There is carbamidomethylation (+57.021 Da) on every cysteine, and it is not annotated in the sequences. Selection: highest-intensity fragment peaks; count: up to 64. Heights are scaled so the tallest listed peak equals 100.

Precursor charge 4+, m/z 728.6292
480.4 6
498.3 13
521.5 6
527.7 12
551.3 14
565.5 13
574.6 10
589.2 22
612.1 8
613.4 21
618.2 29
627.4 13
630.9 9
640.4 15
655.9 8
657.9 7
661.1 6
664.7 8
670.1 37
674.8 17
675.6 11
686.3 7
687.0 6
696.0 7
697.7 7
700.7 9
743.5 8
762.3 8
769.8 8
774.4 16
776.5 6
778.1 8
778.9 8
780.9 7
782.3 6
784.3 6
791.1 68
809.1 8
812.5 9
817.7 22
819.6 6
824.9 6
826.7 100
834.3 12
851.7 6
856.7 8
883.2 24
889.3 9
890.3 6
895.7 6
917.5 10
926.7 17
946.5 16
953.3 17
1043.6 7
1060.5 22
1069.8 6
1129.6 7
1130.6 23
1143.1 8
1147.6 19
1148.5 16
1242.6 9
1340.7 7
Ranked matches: {"[Formyl]-KQEIIKVTEQLIEAISNGDFESYTK": "65%", "another sequence or form": "35%"}
Measured neutral mass: 2910.488 Da
Peaks accounted for: b14^2 = 826.7, b13^2 = 791.1, b11^2 = 670.1, b16^3 = 618.2, b15^2 = 883.2, y10-NH3 = 1130.6, b14-H2O^2 = 817.7, b15^3 = 589.2, y9 = 1060.5, b10^2 = 613.4, y10 = 1147.6, b16^2 = 926.7, y6 = 774.4, y10 iso1 = 1148.5, y8 = 946.5, b5 = 640.4, y5 = 627.4, y4 = 498.3, b13^3 = 527.7, y11^2 = 630.9, b20^2 = 1143.1, y10-H2O = 1129.6, y9-NH3 = 1043.6

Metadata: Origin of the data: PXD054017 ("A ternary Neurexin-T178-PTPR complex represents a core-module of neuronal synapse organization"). The study's record names Mus musculus and Rattus norvegicus. Sample details: material: brain membrane fraction; treatment: affinity purification with anti-RTN4R; method: Orbitrap Elite, CID top10. The digest was prepared with trypsin. Fragments were measured at unit resolution, so match them within 0.5 m/z.